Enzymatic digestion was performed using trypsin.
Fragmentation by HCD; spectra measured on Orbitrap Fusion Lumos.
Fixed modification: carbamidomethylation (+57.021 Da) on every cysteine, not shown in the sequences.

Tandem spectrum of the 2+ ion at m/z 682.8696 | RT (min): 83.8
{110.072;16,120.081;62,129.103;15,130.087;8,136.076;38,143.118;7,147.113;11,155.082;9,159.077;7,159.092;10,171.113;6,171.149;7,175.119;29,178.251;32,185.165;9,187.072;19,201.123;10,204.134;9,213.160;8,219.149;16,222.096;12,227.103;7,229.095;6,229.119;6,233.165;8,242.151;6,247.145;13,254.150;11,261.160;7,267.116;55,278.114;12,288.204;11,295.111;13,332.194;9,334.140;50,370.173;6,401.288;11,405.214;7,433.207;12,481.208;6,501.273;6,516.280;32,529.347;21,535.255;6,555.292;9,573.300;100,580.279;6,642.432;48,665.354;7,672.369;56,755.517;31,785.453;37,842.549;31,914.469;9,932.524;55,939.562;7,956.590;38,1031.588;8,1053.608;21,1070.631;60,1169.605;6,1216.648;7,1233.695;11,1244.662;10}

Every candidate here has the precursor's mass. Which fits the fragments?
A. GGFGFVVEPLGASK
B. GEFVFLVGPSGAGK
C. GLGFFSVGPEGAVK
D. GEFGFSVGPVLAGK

(B)
For the b and y ions, the match counts are 1 for A, 13 for B, 2 for C and 5 for D.

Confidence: fairly high
Annotated peaks:
120.081: immonium F
129.103: y1-H2O
130.087: y1-NH3
147.113: y1
155.082: GP internal
159.077: a2
185.165: LV-CO internal
187.072: b2
204.134: y2
213.160: LV internal
219.149: FV-CO internal
233.165: FL-CO internal
247.145: FV internal
254.150: VGP internal
261.160: FL internal
332.194: y4
334.140: b3
370.173: PSGAG internal
405.214: a4
433.207: b4
516.280: y6
555.292: y7-H2O
573.300: y7
580.279: b5
672.369: y8
785.453: y9
932.524: y10
1031.588: y11